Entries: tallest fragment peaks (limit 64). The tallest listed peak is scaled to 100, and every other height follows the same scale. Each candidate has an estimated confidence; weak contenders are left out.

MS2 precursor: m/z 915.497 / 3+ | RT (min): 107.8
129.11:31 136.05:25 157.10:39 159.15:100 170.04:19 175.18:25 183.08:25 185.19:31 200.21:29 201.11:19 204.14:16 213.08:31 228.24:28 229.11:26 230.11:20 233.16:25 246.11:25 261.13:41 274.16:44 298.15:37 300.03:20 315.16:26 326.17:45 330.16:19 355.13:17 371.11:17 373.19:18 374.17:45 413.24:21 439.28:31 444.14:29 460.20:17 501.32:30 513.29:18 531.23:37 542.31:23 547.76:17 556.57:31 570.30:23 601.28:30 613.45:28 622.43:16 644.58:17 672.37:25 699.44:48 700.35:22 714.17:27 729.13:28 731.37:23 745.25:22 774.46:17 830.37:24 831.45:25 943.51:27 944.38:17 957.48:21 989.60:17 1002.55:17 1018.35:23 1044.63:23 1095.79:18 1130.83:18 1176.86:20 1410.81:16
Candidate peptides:
#1 AILDAAMLVLADHPTAALGDIAAAAGVGR - 90%
Intensity explained: 19% | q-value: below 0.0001 | From protein: HTH-type transcriptional repressor LfrR (lfrR, A0R5K4) | Position in protein: 17-45 | Observed mass: 2743.469 Da
Marked peaks: 157.10 a2 or y1-H2O | 175.18 y1 | 185.19 b2 | 298.15 b3 | 371.11 y4-NH3 | 413.24 b4 | 513.29 y6-NH3 | 601.28 y7 | 672.37 y8 | 774.46 y17++ | 957.48 y11 | 1095.79 y23++ | 1410.81 y16

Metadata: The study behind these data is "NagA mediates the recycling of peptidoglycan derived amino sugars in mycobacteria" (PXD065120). Taxon: Mycolicibacterium smegmatis. The digestion used trypsin. Data acquired on Orbitrap Fusion. Fragment tolerance: 0.5 m/z.